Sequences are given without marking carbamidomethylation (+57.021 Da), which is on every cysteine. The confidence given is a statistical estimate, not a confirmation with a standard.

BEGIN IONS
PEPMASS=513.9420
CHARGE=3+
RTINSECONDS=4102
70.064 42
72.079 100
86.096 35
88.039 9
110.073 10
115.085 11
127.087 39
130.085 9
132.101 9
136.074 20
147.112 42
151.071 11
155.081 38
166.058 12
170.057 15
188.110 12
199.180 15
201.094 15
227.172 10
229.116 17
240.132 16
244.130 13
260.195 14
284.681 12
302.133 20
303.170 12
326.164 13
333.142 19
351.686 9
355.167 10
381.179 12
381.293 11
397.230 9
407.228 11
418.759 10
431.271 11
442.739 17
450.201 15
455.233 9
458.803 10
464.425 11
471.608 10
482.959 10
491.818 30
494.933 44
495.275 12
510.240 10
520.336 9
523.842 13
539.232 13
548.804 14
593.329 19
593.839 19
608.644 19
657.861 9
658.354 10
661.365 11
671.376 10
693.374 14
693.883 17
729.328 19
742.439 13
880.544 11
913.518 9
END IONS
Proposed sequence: GPAEASVDAVHFVLK
Match confidence: highly likely
PTMs: none
Formula: C70H110N18O21
Precursor mass error: -3.3 ppm
Share of listed intensity explained: 43%
Cleavages seen: 6 of 14
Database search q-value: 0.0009
From protein: Dynamin-related protein 1E (L484_023896, W9RDK7)
Residues: 421-435
Matched peaks: V immonium = 72.079; y14³⁺ = 494.933; P immonium = 70.064; y1 = 147.112; a2 = 127.087; b2 = 155.081; L/I immonium = 86.096; internal SVD = 302.133; y11²⁺ = 593.329; y13²⁺ = 693.374; y2 = 260.195; y10-H2O²⁺ = 548.804; b4 = 355.167; H immonium = 110.073; D immonium = 88.039; y1-NH3 = 130.085; y12²⁺ = 657.861

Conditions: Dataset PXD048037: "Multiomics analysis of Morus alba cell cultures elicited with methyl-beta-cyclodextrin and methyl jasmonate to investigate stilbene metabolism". Sampled organism(s): Morus alba. Conditions of this sample: material: suspension culture cells; extract: total protein, phenol extraction, tryptic digest. Digested with trypsin. Note that the data were acquired on 6550 iFunnel Q-TOF LC/MS with CID fragmentation.